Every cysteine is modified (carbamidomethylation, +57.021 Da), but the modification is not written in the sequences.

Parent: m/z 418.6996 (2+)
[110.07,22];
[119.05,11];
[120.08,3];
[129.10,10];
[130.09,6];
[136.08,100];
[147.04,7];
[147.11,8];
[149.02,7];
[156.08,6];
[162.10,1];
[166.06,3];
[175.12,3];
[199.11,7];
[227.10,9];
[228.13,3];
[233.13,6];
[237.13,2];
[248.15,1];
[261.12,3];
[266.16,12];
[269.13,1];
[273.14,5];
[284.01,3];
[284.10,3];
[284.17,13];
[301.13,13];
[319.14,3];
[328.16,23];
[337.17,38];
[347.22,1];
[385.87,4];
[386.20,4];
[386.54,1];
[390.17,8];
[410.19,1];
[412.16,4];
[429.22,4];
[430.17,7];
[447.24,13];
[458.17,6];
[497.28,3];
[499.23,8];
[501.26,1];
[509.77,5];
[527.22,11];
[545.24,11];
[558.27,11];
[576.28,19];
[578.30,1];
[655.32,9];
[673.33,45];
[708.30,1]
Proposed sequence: YPEYHK
Estimated confidence: 0.99
Modified residues: none
Error: -2.2 ppm
Measured neutral mass: 835.385 Da
Order not shown by the fragments: none
Ion assignments:
- immonium H, 110.07
- y1-H2O, 129.10
- y1-NH3, 130.09
- immonium Y, 136.08
- y1, 147.11
- internal-PE-CO, 199.11
- internal-PE, 227.10
- a2, 233.13
- b2, 261.12
- y2-H2O, 266.16
- internal-YH-CO, 273.14
- y2, 284.17
- internal-YH, 301.13
- y5-H2O++, 328.16
- y5++, 337.17
- b3, 390.17
- precursor-NH3++, 410.19
- internal-EYH-H2O, 412.16
- y3-H2O, 429.22
- internal-EYH, 430.17
- y3, 447.24
- internal-PEYH, 527.22
- y4-H2O, 558.27
- y4, 576.28
- y5-H2O, 655.32
- y5, 673.33

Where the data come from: Material from Homo sapiens was analysed. MS2 fragmentation method: HCD.